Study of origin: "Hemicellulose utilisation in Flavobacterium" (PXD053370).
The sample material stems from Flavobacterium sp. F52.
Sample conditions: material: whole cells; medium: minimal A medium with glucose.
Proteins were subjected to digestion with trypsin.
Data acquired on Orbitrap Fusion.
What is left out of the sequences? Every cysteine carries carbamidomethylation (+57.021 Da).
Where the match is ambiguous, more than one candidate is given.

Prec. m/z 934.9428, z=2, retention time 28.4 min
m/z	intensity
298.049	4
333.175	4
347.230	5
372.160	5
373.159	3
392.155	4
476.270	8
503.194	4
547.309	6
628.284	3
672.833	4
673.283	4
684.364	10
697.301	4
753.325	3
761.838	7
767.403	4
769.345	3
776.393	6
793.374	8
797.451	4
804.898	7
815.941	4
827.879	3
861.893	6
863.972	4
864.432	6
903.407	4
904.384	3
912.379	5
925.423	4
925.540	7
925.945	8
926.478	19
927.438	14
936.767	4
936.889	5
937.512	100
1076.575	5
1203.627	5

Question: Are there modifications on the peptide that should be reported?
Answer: None to report.

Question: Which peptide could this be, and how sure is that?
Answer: MEGNAYYDKIHAELSK
Match probability: 99%

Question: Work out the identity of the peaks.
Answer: y6 (684.364), parent-H2O++ (925.945), y4 (476.270), y14++ (804.898), y8 (925.540), b13++ (761.838), b15++ (861.893), y13++ (776.393), y5 (547.309), y3 (347.230), y10 (1203.627), b12++ (697.301), y7 (797.451), b5 (503.194), y13-H2O++ (767.403), b13-NH3++ (753.325)

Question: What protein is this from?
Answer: Cytochrome c (BB050_00977, A0AAC9CYG3, Flavobacterium anhuiense), residues 446 to 461; number of other genes with the same peptide: 2.

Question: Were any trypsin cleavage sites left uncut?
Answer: It contains 1, located after K9.

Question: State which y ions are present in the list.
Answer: y3, y4, y5, y6, y7, y8, y10, y13 and y14.